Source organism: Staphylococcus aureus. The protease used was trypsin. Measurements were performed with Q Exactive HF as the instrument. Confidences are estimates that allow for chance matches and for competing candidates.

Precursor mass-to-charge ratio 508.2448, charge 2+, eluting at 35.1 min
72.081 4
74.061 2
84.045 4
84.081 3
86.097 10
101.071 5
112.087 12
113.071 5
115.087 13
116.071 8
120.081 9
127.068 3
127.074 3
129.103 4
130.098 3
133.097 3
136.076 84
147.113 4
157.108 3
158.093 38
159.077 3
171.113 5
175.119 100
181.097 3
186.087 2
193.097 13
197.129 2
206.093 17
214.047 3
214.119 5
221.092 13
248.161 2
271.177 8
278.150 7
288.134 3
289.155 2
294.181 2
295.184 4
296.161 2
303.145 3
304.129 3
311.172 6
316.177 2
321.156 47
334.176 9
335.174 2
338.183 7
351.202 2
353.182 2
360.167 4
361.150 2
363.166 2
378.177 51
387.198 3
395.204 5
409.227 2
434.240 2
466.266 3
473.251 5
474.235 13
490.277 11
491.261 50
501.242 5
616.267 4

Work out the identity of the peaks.
y1: 175.119
y1-NH3: 158.093
R-NH3 immonium: 112.087
L/I immonium: 86.097
Q immonium: 101.071
y4: 501.242
Q-NH3 immonium: 84.045
y5: 616.267
b2: 159.077
y3: 387.198
y1-H2O: 157.108
a1: 74.061

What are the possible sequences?
TGQLDNPDR
Probability: 98%
Other possibilities: none

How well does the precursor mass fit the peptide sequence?
Theory gives m/z 508.2438; the error is then +2.0 ppm.

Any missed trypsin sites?
None.

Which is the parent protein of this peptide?
Probable malate:quinone oxidoreductase 1 (mqo1, P65421), residues 101 to 109.